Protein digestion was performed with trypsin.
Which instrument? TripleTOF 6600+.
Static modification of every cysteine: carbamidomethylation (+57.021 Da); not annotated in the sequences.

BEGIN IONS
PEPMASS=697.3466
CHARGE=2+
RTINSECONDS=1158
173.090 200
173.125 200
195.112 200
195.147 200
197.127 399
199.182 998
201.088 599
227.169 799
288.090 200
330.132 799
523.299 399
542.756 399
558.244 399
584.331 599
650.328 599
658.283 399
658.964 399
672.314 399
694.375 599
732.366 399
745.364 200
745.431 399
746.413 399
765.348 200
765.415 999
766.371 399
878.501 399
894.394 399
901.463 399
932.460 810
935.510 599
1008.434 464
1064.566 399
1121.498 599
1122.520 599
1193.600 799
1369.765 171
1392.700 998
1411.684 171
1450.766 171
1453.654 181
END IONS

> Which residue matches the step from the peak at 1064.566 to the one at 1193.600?
gap=129.034; residue=glutamate (E); residue mass=129.043

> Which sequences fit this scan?
* AEEEGIAAAEYIK (prob. 0.99)

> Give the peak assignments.
ion	m/z
y7+	765.415
b3+	330.132
y11+	1193.600
b2+	201.088
y6+	694.375
y9+	935.510
y8+	878.501
y10+	1064.566
a2+	173.090

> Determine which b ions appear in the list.
b2 and b3.